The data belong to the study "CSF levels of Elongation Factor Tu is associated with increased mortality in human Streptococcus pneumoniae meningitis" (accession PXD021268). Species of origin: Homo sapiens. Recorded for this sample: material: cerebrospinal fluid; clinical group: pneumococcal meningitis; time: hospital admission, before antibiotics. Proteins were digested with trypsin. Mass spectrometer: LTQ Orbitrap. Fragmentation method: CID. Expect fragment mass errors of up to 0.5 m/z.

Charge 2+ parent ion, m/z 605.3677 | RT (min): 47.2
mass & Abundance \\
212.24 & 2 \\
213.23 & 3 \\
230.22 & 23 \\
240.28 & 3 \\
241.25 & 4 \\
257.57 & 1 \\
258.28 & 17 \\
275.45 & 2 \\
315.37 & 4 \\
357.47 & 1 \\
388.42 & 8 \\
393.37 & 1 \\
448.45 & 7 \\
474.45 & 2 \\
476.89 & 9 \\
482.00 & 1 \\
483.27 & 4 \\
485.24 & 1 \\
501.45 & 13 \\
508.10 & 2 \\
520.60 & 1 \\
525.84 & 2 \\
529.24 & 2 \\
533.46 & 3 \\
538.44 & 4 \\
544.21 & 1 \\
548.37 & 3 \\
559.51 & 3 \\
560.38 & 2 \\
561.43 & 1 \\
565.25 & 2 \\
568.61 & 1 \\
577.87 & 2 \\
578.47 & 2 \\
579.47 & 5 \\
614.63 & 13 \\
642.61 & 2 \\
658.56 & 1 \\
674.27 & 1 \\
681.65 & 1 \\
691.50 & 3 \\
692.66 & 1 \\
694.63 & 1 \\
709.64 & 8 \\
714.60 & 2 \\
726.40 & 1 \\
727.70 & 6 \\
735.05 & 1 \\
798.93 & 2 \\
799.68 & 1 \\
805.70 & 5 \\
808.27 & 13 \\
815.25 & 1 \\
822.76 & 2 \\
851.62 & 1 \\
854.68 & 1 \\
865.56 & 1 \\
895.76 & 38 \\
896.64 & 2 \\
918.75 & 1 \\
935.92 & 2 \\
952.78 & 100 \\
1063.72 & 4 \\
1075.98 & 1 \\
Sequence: [Carbamidomethyl]-SLGPALLLLQK [long shot]
Fragment annotation: 230.22 a2, 240.28 b2-H2O, 241.25 b2-NH3, 258.28 b2, 275.45 y2, 315.37 b3, 388.42 y3, 448.45 y8++, 476.89 y9++, 483.27 b5, 501.45 y4, 533.46 y10++, 578.47 b6-H2O, 579.47 b6-NH3, 614.63 y5, 691.50 b7-H2O, 692.66 b7-H2O iso1, 727.70 y6, 895.76 y8, 896.64 y8 iso1, 952.78 y9, 1063.72 b10